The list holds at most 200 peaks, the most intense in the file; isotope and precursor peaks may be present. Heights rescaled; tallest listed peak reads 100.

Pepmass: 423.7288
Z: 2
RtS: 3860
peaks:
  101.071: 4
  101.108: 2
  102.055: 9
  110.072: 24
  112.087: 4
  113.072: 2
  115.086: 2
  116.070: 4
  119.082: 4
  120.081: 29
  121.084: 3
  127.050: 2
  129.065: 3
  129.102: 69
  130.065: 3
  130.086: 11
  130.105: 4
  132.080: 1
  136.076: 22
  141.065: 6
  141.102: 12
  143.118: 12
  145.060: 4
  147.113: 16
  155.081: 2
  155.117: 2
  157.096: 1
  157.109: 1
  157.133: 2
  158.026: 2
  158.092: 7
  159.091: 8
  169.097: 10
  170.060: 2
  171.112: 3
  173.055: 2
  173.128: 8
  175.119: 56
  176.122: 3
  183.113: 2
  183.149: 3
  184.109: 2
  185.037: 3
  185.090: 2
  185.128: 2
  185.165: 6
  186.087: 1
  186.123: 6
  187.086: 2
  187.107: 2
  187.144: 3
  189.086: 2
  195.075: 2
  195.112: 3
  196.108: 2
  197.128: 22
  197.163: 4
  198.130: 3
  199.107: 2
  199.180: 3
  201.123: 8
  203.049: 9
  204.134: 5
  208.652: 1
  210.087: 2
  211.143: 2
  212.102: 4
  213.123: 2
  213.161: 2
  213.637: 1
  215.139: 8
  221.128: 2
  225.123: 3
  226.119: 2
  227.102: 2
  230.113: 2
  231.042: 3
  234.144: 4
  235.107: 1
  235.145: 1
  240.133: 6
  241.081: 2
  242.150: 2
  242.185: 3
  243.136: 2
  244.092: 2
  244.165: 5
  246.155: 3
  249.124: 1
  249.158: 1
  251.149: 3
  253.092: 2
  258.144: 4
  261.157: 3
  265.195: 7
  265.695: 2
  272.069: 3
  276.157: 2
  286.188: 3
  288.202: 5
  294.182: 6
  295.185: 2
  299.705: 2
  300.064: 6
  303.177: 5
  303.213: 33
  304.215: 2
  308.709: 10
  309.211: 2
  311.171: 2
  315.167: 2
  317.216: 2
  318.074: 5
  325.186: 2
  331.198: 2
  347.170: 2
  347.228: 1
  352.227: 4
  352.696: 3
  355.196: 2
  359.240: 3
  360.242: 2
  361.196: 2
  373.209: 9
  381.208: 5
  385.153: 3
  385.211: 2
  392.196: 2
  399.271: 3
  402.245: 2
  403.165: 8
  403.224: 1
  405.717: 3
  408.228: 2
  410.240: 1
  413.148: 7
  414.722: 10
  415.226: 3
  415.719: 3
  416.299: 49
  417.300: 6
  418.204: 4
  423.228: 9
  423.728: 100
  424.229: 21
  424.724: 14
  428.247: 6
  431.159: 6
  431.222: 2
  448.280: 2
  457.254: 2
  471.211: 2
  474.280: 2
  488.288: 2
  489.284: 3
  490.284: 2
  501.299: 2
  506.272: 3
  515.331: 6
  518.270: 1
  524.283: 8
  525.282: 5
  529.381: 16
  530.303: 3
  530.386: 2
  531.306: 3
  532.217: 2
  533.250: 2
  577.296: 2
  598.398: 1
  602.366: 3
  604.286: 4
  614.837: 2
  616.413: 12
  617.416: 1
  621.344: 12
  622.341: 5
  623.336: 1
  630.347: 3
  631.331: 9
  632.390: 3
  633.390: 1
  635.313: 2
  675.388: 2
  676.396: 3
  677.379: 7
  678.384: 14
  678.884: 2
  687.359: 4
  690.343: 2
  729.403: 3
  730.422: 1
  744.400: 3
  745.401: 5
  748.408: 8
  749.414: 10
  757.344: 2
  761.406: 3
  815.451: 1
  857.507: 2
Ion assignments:
175.119,y1 +R
303.213,y2 +K
416.299,y3 +L
529.381,y4 +L
265.195,y4(2+)
616.413,y5 +S
308.709,y5(2+)
352.227,y6(2+) +S
231.042,b2 +C(pyrocam)S
318.074,b3 +S
431.159,b4 +L
157.109,y1-H2O
158.092,y1-NH3
286.188,y2-NH3
399.271,y3-NH3
598.398,y5-H2O
299.705,y5-H2O(2+)
300.064,b3-H2O
413.148,b4-H2O
203.049,a2
403.165,a4
414.722,precursor-H2O(2+)
423.728,precursor(2+)
101.108,immonium K
112.087,immonium R-NH3
176.122,y1 iso1
265.695,y4(2+) iso1
304.215,y2 iso1
309.211,y5(2+) iso1
415.226,precursor-H2O(2+) iso1
417.300,y3 iso1
424.229,precursor(2+) iso1
530.386,y4 iso1
617.416,y5 iso1
Sequence: C(pyrocam)SSLLKR (confidence 90%)
PTMs: cyclised carbamidomethylation on C1
Calculated monoisotopic mass: 845.4429 Da
Precursor error: +0.1 ppm
Bonds covered: 6 of 6
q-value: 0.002
Source protein: Oxysterol-binding protein-related protein 8 (Osbpl8, B9EJ86)
Location: 266-272
Measured neutral mass: 845.443 Da
Residues whose order the peaks leave open: none

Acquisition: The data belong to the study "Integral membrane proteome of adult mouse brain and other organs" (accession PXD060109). The sample under study is from Mus musculus. The sample: genotype: wild type; material: forebrain; extract: integral membrane fraction (carbonate-extracted); time: adult. Cleavage enzyme: trypsin.